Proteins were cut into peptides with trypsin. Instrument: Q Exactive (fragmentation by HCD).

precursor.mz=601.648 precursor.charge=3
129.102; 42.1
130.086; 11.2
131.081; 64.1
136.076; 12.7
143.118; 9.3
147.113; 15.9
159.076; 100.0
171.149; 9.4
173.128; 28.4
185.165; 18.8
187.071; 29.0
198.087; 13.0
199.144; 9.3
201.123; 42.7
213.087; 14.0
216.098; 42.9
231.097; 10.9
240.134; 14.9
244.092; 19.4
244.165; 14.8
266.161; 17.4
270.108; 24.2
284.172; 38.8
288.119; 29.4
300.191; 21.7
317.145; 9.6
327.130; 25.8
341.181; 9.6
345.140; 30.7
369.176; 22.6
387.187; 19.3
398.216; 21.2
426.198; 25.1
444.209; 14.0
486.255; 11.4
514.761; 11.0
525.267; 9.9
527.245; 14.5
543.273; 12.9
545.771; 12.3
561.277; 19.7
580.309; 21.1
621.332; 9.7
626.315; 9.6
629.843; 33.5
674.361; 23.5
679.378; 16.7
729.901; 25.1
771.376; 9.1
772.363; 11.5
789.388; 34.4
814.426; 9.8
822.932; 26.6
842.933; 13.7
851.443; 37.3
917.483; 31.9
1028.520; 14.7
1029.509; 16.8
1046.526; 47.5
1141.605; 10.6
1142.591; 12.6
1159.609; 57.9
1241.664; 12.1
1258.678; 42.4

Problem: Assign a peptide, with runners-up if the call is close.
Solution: TGGETVVIEKDLYNHK (confident, 99%)

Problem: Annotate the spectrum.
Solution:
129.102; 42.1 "y1-H2O"
130.086; 11.2 "y1-NH3"
131.081; 64.1 "a2"
136.076; 12.7 "immonium Y"
143.118; 9.3 "none"
147.113; 15.9 "y1"
159.076; 100.0 "b2"
171.149; 9.4 "int VV-CO"
173.128; 28.4 "int TV-CO"
185.165; 18.8 "none"
187.071; 29.0 "int GE"
198.087; 13.0 "b3-H2O"
199.144; 9.3 "int VV"
201.123; 42.7 "int TV"
213.087; 14.0 "int ET-H2O"
216.098; 42.9 "b3"
231.097; 10.9 "int ET"
240.134; 14.9 "none"
244.092; 19.4 "int GGE"
244.165; 14.8 "none"
266.161; 17.4 "y2-H2O"
270.108; 24.2 "int GET-H2O"
284.172; 38.8 "y2"
288.119; 29.4 "int GET"
300.191; 21.7 "int TVV"
317.145; 9.6 "a4"
327.130; 25.8 "b4-H2O"
341.181; 9.6 "none"
345.140; 30.7 "b4"
369.176; 22.6 "none"
387.187; 19.3 "int GETV"
398.216; 21.2 "y3"
426.198; 25.1 "none"
444.209; 14.0 "none"
486.255; 11.4 "int IEKD"
514.761; 11.0 "y8-H2O^2+"
525.267; 9.9 "none"
527.245; 14.5 "b6-H2O"
543.273; 12.9 "none"
545.771; 12.3 "none"
561.277; 19.7 "y4"
580.309; 21.1 "y9^2+"
621.332; 9.7 "y10-NH3^2+"
626.315; 9.6 "b7-H2O"
629.843; 33.5 "y10^2+"
674.361; 23.5 "y5"
679.378; 16.7 "y11^2+"
729.901; 25.1 "y12^2+"
771.376; 9.1 "y6-H2O"
772.363; 11.5 "y6-NH3"
789.388; 34.4 "y6"
814.426; 9.8 "y14-NH3^2+"
822.932; 26.6 "y14^2+"
842.933; 13.7 "y15-NH3^2+"
851.443; 37.3 "y15^2+"
917.483; 31.9 "y7"
1028.520; 14.7 "y8-H2O"
1029.509; 16.8 "none"
1046.526; 47.5 "y8"
1141.605; 10.6 "y9-H2O"
1142.591; 12.6 "y9-NH3"
1159.609; 57.9 "y9"
1241.664; 12.1 "none"
1258.678; 42.4 "y10"